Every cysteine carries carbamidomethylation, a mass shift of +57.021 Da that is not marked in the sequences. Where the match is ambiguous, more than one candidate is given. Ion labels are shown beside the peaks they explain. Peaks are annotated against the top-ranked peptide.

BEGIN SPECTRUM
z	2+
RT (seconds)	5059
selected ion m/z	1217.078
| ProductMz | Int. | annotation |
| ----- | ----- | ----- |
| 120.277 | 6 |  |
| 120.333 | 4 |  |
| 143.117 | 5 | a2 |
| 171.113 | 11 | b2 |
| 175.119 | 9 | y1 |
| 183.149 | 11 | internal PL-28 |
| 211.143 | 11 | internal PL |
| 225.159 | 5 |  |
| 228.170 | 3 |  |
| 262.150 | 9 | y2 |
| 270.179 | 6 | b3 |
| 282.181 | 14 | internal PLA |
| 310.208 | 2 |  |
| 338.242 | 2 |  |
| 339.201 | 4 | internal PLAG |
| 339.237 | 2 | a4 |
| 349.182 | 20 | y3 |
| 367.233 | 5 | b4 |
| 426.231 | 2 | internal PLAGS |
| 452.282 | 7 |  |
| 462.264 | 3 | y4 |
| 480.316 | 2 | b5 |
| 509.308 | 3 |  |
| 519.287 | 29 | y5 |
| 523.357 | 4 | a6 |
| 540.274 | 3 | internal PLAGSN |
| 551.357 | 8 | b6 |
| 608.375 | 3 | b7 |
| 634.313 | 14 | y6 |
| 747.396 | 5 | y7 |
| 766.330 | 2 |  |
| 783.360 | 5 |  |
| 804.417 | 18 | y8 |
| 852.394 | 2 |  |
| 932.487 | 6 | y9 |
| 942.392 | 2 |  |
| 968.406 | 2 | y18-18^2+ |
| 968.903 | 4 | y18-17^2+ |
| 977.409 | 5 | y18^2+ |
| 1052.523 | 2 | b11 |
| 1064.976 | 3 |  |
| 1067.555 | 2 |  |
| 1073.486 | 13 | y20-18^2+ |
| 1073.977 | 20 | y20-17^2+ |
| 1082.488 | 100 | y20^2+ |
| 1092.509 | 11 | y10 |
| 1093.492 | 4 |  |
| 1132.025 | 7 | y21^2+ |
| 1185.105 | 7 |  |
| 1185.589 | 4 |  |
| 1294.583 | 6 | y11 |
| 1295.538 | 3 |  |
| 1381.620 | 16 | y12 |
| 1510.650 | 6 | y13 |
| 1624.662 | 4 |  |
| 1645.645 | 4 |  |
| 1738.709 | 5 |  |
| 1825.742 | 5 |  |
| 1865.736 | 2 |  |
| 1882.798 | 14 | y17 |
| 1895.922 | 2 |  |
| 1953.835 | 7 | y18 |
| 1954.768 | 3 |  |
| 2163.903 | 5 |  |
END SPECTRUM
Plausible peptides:
- GLVPLAGSNNESW[+15.9949]CQGLDGLSSR | high
Modified residues: oxidation on W13
Molecular formula: C101H161N31O37S
Source protein: Fructose-bisphosphate aldolase (AXG93_4542s1060, A0A176W271)
Location: 150-172
Measured neutral mass: 2432.141 Da
Order not fixed by the main ion series: G1-L2, S8-N10

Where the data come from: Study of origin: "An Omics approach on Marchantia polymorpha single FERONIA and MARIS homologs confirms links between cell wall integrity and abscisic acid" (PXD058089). This one is from Marchantia polymorpha. Experimental condition: run type: fraction series; material: thallus with rhizoids; pooled conditions: Tak-1, Tak-2, Mpfer-1, Mpmri-1; extract: strong cation exchange fractionation; fraction: SCX fraction 8. Digest: trypsin. Tandem mass spectra were obtained on Q Exactive Plus by means of HCD fragmentation.